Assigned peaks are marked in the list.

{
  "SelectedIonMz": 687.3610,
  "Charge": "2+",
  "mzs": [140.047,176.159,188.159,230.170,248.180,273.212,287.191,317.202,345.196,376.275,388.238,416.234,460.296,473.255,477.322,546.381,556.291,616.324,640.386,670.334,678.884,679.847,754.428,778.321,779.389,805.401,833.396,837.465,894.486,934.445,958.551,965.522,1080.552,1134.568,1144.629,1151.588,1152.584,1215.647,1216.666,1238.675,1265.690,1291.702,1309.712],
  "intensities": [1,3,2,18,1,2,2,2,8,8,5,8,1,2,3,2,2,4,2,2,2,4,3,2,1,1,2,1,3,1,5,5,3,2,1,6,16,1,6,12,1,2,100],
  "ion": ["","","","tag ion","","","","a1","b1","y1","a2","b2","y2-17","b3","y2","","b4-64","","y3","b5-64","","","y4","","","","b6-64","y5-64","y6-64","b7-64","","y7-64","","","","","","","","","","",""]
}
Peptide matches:
#1 (+229.16)-DAGM(+15.99)NYTK(+229.16) - 99%
PTMs: a TMT 6/10/11-plex tag on the N-terminus, oxidation on M4 and a TMT 6/10/11-plex tag on K8 | Calculated monoisotopic mass: 1372.7062 Da | Intensity explained: 30% | Bond coverage: 7 of 7 | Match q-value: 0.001 | Protein match: Short-chain specific acyl-CoA dehydrogenase, mitochondrial (NEMVEDRAFT_v1g179716, A7RMA8) | Observed mass: 1372.707 Da

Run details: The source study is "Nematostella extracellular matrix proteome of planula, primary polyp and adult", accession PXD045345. The sample material stems from Nematostella vectensis. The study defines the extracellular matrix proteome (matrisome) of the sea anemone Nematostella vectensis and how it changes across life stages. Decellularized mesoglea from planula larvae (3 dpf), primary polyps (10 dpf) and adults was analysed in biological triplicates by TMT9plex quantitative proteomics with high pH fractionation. Peptides were generated by digestion with trypsin. The mass spectrometer was Q Exactive.